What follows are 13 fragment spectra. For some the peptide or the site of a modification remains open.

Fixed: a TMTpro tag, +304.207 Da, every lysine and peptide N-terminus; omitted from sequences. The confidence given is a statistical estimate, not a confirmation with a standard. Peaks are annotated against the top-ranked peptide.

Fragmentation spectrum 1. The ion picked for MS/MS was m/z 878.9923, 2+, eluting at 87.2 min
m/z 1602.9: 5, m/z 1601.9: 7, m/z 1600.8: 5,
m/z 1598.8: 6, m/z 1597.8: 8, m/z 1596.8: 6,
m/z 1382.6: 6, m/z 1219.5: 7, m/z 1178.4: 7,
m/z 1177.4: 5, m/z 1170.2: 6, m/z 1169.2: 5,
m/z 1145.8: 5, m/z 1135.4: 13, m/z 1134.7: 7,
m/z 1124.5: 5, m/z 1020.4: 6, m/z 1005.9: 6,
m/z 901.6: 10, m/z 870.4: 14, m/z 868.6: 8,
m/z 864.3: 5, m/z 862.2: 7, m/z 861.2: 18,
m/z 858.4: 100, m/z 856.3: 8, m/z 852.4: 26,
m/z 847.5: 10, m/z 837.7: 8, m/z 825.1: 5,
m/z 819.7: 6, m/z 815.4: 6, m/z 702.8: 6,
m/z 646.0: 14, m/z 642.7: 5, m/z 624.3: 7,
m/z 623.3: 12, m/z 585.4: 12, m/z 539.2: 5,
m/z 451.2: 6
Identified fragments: 623.3 y(3) | 901.6 y(5) | 539.2 b(2) | 856.3 b(5) | 1134.7 b(7)
Top candidate: AYFGIYDTAK, 0.55

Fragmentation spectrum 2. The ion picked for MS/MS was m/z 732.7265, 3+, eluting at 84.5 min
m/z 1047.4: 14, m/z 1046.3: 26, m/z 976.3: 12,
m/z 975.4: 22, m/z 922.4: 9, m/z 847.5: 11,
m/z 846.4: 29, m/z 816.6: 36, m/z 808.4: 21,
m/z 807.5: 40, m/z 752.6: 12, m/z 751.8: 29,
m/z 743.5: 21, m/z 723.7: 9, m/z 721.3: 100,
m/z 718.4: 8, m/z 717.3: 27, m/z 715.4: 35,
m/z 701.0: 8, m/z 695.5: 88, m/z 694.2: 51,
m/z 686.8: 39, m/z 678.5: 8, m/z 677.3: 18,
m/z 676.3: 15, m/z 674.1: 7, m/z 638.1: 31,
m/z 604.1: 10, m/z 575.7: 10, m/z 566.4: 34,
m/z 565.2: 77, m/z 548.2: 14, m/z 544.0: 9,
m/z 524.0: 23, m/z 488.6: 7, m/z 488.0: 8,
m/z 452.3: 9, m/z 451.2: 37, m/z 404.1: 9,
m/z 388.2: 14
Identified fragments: 451.2 y(1) | 565.2 y(2) | 694.2 y(3) | 922.4 y(5) | 575.7 y(7)²⁺ | 404.1 b(1) | 604.1 b(3) | 717.3 b(4) | 846.4 b(5) | 975.4 b(6) | 488.0 b(6)²⁺ | 1046.3 b(7) | 524.0 b(7)²⁺ | 638.1 b(9)²⁺ | 695.5 b(10)²⁺ | 751.8 b(11)²⁺ | 816.6 b(12)²⁺ | 548.2 y(2)-NH3 | 677.3 y(3)-NH3 | 676.3 y(3)-H2O or y(9)²⁺ | 807.5 y(4) or b(12)-H2O²⁺ | 452.3 y(1) M+1 | 678.5 y(3)-NH3 M+1 | 718.4 b(4) M+1 | 847.5 b(5) M+1 | 976.3 b(6) M+1 | 1047.4 b(7) M+1
Top candidate: VQ(deam)ALEEANNDLENK, 0.95
Bonds covered: 11 of 13
From protein: Keratin, type I cytoskeletal 9 (KRT9, P35527)
Location: 171-184

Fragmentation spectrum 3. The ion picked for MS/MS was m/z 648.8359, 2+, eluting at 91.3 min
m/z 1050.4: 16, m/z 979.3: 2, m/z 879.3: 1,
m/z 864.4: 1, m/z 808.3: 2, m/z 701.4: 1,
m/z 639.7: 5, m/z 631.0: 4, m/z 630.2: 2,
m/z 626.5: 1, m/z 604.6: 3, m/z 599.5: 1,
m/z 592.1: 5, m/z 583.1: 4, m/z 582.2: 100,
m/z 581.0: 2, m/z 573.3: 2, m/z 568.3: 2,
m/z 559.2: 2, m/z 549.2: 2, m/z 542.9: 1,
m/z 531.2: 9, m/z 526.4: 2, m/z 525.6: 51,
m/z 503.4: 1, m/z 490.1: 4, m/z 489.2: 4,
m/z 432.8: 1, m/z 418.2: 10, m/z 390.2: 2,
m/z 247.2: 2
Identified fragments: 247.2 y(2) | 418.2 b(1) | 489.2 b(2) | 701.4 b(4) | 864.4 b(5) | 979.3 b(6) | 1050.4 b(7) | 639.7 precursor-H2O²⁺
Top candidate: LAPDYDALD, 0.99
Bonds covered: 6 of 8
From protein: Large ribosomal subunit protein uL23 (RPL23A, P62750)
Location: 140-148

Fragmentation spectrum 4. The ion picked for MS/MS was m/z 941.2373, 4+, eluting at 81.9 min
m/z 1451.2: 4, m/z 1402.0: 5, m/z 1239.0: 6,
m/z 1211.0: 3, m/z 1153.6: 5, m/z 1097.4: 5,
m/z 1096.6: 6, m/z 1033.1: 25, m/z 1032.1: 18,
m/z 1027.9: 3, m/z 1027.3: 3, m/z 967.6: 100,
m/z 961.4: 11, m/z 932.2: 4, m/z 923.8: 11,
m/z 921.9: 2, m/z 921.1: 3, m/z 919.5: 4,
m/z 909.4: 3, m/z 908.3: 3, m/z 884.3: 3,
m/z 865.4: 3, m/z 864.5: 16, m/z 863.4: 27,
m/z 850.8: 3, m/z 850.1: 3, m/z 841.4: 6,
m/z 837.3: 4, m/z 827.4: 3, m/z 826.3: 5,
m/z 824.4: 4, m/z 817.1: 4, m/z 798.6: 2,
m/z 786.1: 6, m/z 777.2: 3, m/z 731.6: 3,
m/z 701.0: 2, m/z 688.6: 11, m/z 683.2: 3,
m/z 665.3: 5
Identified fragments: 919.5 y(17)²⁺ | 1032.1 y(19)²⁺ | 688.6 y(19)³⁺ | 1096.6 y(20)²⁺ | 1402.0 y(27)²⁺ | 967.6 y(28)³⁺ | 1033.1 y(30)³⁺ | 665.3 b(4) | 863.4 b(6) | 961.4 y(28)-H2O³⁺ | 864.5 b(6) M+1
Top candidate: TASTPTPPQTGGGLEPQAN(deam)GETPQVAVIVRPDDR, 0.80; alternatively TASTPTPPQTGGGLEPQANGETPQ(deam)VAVIVRPDDR, 0.05
The site of the modification is ambiguous.
From protein: Eukaryotic translation initiation factor 4 gamma 1 (EIF4G1, Q04637)
Location: 202-235

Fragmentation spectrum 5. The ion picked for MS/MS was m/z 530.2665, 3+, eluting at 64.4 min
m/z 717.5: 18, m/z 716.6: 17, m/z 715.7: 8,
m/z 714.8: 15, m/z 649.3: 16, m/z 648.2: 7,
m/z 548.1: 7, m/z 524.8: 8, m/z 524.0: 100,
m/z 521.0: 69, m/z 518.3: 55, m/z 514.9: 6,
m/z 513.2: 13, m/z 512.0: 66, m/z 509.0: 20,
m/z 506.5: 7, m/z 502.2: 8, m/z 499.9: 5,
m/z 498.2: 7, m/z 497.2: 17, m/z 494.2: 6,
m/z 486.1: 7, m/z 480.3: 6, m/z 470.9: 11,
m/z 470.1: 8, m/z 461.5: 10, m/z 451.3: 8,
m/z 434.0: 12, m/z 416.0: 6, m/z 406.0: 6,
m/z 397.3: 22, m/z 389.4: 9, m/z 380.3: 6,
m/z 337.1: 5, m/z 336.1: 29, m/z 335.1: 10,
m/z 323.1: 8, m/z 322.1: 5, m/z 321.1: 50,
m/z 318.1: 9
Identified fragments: 548.1 y(4) | 649.3 y(5) | 389.4 y(6)²⁺ | 470.9 y(7)²⁺ | 648.2 b(3) | 521.0 b(6)²⁺ | 512.0 b(6)-H2O²⁺ | 524.0 precursor-H2O³⁺
Top candidate: ELTYQTEEDR picked at isotope +1, 0.95
Bonds covered: 4 of 9

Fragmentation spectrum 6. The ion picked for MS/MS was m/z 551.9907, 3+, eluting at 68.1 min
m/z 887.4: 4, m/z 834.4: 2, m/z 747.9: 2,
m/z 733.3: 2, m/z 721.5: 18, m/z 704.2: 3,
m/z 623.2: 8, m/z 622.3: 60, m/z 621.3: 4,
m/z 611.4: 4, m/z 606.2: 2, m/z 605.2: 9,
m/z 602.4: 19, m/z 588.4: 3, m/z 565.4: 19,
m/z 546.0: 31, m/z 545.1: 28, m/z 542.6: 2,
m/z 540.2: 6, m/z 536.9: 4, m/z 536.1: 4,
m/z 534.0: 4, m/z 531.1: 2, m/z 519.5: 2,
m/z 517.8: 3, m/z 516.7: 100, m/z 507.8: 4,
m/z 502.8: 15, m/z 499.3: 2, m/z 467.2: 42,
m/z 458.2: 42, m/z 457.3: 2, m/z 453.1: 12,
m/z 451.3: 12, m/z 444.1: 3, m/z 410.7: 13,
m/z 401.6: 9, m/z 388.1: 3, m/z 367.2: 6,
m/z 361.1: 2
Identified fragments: 451.3 y(1) | 565.4 y(2) | 622.3 y(3) | 721.5 y(4) | 499.3 b(2) | 733.3 b(4) | 367.2 b(4)²⁺ | 410.7 b(5)²⁺ | 467.2 b(6)²⁺ | 516.7 b(7)²⁺ | 545.1 b(8)²⁺ | 602.4 b(9)²⁺ | 401.6 b(5)-H2O²⁺ | 458.2 b(6)-H2O²⁺ | 507.8 b(7)-H2O²⁺ | 623.2 y(3) M+1
Top candidate: GHSFSLVGNK, 0.99
Bonds covered: 7 of 9
From protein: Host cell factor 1 (HCFC1, P51610)
Location: 139-148

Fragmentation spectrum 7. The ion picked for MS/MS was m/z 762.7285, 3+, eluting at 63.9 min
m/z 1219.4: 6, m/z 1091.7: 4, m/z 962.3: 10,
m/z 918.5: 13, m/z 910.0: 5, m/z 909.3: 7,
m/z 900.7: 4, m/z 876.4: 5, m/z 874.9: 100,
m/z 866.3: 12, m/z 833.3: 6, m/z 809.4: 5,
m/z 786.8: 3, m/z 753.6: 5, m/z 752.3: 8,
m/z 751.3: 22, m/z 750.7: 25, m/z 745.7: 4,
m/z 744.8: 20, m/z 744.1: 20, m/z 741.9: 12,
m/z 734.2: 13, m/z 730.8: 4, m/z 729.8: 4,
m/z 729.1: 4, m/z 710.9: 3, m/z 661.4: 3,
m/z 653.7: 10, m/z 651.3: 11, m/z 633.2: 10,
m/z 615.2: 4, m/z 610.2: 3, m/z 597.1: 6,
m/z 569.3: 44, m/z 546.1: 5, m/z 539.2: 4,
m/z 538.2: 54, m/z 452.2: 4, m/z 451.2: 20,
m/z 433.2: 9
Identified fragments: 451.2 y(1) | 538.2 y(2) | 651.3 y(3) | 633.2 b(3) | 833.3 b(5) | 962.3 b(6) | 546.1 b(7)²⁺ | 1219.4 b(8) | 610.2 b(8)²⁺ | 710.9 b(10)²⁺ | 615.2 b(3)-H2O | 751.3 b(11)-H2O²⁺ | 734.2 a(4) | 433.2 b(1) or y(5)²⁺ | 452.2 y(1) M+1 | 539.2 y(2) M+1
Top candidate: QAEEAEEQSNVN(deam)LSK picked at isotope +1, 0.65; alternatively QAEEAEEQSN(deam)VNLSK picked at isotope +1, 0.25
From protein: Myosin-1 (MYH1, P12882)
Location: 1885-1899

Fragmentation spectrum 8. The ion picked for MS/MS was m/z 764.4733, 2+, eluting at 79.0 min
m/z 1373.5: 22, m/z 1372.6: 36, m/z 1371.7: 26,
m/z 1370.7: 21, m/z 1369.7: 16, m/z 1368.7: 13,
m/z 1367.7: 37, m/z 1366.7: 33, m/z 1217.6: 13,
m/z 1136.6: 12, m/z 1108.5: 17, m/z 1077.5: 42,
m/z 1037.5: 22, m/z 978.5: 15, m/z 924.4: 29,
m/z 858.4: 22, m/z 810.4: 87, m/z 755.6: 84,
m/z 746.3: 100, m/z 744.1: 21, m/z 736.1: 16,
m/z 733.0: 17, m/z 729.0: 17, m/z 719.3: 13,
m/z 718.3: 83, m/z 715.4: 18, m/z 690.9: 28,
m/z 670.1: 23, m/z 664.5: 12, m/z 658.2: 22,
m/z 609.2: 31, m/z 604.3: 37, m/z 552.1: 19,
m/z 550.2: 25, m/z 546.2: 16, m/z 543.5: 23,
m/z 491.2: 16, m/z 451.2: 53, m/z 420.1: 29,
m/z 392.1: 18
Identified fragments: 451.2 y(1) | 550.2 y(2) | 810.4 y(4) | 924.4 y(5) | 1037.5 y(6) | 1136.6 y(7) | 392.1 b(1) | 491.2 b(2) | 604.3 b(3) | 718.3 b(4) | 978.5 b(6) | 1077.5 b(7) | 755.6 precursor-H2O²⁺ | 719.3 b(4) M+1
Top candidate: SVLNPYVK, 0.99
Bonds covered: 6 of 7
From protein: ATP synthase peripheral stalk subunit OSCP, mitochondrial (ATP5PO, P48047)
Location: 77-84

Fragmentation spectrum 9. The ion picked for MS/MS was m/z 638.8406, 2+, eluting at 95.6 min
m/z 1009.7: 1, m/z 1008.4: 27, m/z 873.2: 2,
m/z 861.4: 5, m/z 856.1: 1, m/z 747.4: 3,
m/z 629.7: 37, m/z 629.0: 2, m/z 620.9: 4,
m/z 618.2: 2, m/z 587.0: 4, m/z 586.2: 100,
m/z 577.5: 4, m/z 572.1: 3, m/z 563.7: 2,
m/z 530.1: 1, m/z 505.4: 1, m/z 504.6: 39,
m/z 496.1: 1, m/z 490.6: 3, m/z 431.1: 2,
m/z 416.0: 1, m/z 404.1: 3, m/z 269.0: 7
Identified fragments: 269.0 y(2) | 416.0 y(3) | 873.2 y(7) | 404.1 b(1) | 747.4 b(4) | 861.4 b(5) | 1008.4 b(6) | 629.7 precursor-H2O²⁺
Top candidate: VTLENFYS, 0.99
Bonds covered: 4 of 7
From protein: Serine/threonine-protein kinase 38 (STK38, Q15208)
Location: 25-32

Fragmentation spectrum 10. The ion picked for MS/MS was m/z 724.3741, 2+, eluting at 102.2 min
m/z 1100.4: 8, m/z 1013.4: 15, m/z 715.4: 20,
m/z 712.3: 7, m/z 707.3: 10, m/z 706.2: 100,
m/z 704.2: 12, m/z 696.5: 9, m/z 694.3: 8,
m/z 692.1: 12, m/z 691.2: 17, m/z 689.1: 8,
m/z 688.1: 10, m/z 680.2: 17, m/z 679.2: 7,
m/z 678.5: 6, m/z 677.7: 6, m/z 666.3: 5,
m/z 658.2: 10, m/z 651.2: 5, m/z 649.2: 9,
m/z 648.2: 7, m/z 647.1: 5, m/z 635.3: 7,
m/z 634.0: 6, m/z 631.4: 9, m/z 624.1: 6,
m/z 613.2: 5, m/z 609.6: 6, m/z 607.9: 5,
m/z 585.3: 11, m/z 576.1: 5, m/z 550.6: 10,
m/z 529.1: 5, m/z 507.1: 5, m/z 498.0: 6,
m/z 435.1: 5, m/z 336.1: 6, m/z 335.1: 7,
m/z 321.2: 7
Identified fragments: 435.1 y(4) | 712.3 b(3) | 1013.4 b(6) | 1100.4 b(7) | 694.3 b(3)-H2O | 715.4 precursor-H2O²⁺
Top candidate: FLFDSVSSQN, 0.55

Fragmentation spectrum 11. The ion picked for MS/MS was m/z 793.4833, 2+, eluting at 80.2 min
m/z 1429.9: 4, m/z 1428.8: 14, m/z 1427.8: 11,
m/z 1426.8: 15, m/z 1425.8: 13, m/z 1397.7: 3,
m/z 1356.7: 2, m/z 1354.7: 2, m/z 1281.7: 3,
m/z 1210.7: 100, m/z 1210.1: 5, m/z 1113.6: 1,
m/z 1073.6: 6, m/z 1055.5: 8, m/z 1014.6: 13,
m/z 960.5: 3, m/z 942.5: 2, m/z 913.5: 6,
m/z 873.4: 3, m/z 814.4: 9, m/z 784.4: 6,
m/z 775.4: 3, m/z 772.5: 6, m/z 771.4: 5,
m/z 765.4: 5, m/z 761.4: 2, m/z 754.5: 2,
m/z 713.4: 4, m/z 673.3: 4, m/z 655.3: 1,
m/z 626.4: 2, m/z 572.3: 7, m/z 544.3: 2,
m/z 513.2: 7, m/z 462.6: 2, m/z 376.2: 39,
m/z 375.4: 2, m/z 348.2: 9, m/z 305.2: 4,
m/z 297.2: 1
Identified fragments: 513.2 y(5) | 626.4 y(6) | 713.4 y(7) | 814.4 y(8) | 913.5 y(9) | 1014.6 y(10) | 1113.6 y(11) | 1210.7 y(12) | 376.2 b(1) | 572.3 b(3) | 673.3 b(4) | 772.5 b(5) | 873.4 b(6) | 960.5 b(7) | 1073.6 b(8) | 1397.7 b(12) | 655.3 b(4)-H2O | 754.5 b(5)-H2O | 942.5 b(7)-H2O | 1055.5 b(8)-H2O | 1281.7 b(11)-NH3 | 348.2 a(1) | 544.3 a(3) | 784.4 precursor-H2O²⁺
Top candidate: APVTVTSLPAGVR(me), 0.90
Bonds covered: 9 of 12
From protein: Host cell factor 1 (HCFC1, P51610)
Location: 512-524

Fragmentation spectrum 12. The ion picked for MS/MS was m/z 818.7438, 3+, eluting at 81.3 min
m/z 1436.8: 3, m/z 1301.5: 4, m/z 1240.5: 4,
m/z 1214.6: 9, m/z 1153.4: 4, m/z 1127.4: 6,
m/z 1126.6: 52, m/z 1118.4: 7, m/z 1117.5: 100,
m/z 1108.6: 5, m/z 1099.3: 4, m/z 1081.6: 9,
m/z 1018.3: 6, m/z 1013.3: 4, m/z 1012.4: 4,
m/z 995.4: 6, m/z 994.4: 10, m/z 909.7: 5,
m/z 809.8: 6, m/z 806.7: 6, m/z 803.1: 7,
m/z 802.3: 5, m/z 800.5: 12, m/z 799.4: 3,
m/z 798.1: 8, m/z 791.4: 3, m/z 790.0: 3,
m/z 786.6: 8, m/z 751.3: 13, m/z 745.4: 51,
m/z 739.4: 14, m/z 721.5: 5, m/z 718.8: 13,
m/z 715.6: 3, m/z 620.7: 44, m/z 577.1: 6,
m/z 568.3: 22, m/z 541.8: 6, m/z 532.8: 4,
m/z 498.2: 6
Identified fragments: 1018.3 y(11) | 1117.5 y(12) | 1214.6 y(13) | 1301.5 y(14) | 1153.4 b(10) | 1240.5 b(11) | 620.7 b(11)²⁺ | 1436.8 b(13) | 718.8 b(13)²⁺ | 1126.6 b(22)²⁺ | 1118.4 y(12) M+1
Top candidate: SSSSEGGVSASPVPSVVSSSTAPS, 0.60

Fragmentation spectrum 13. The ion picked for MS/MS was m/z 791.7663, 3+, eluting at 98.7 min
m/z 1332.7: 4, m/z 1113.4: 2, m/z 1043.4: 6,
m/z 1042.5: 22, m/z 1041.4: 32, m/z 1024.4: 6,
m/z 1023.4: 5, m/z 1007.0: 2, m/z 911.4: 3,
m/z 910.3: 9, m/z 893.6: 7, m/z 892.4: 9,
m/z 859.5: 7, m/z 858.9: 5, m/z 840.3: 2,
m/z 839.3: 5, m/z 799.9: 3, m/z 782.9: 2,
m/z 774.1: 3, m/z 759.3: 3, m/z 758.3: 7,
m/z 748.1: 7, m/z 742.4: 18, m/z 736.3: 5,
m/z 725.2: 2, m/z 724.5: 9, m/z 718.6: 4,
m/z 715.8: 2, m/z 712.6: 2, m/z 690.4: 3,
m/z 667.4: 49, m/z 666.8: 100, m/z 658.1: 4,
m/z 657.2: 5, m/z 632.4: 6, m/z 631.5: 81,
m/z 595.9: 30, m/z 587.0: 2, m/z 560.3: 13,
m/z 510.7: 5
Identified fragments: 560.3 y(6) | 657.2 y(7) | 758.3 y(8) | 1041.4 y(11) | 595.9 b(9)²⁺ | 631.5 b(10)²⁺ | 1332.7 b(11) | 666.8 b(11)²⁺ | 858.9 b(15)²⁺ | 1007.0 b(18)²⁺ | 839.3 y(9)-H2O | 1023.4 y(11)-H2O | 1024.4 y(11)-NH3 | 759.3 y(8) M+1 | 1042.5 y(11) M+1
Top candidate: TVESGLEVAAAPSVTPQAGTAL, 0.60

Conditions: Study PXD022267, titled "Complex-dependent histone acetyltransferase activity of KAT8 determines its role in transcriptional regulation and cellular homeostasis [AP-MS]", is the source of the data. The sample material stems from Homo sapiens. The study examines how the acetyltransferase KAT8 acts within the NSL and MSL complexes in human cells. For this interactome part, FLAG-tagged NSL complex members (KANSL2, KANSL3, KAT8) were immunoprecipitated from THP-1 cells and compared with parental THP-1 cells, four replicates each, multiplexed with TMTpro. Sample details: strain: THP-1; material: cells, anti-FLAG immunoprecipitate; treatment: anti-FLAG pull-down; mixed bait: parental, FLAG-KANSL2, FLAG-KANSL3, FLAG-KAT8. Proteolysis was carried out with trypsin. For these measurements the instrument was Orbitrap Fusion Lumos and fragmentation was done by CID. Expect fragment mass errors of up to 0.5 m/z.